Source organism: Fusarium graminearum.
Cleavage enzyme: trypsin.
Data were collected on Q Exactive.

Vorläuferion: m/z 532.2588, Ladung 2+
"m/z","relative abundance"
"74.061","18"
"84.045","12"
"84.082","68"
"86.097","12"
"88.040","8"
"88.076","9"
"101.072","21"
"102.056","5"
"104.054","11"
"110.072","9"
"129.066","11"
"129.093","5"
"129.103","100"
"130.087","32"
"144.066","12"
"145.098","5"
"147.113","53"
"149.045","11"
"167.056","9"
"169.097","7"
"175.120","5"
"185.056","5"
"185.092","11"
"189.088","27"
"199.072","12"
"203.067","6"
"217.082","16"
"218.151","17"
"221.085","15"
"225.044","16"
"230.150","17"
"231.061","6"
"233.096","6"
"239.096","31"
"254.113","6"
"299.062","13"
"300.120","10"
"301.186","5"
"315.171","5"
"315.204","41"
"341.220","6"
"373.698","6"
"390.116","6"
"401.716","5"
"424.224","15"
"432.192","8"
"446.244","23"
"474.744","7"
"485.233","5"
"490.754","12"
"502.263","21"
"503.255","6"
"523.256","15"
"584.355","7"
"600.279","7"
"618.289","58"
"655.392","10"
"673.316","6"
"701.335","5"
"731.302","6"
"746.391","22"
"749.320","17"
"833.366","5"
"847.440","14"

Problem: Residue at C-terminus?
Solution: Lysine (K)

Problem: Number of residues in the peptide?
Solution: Peptide length = 10 residues.

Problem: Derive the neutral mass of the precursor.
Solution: Applying (m/z − 1.00728) × 2 yields 1062.503 Da.

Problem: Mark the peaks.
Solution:
147.11	y1
218.15	y2
315.20	y3
446.24	y4
618.29	y6
746.39	y7
373.70	y7^2
847.44	y8
424.22	y8^2
474.74	y9^2
217.08	b2
503.26	b5
749.32	b7
129.10	y1-18
130.09	y1-17
600.28	y6-18
199.07	b2-18
300.12	b3-18
485.23	b5-18
731.30	b7-18
88.04	a1
189.09	a2
523.26	precursor-18^2
169.10	int. PA
230.15	int. TK
432.19	int. KGDM
74.06	imm(T)
84.08	imm(K-17)
104.05	imm(M)

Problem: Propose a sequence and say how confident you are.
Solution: DTTKGDMPAK
Confidence: confident

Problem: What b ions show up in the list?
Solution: b2, b5 and b7.

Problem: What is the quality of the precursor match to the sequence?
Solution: By calculation the m/z is 532.2581, which means an error of +1.4 ppm.

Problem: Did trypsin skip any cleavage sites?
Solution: Yes, 1; the enzyme did not cut after K4.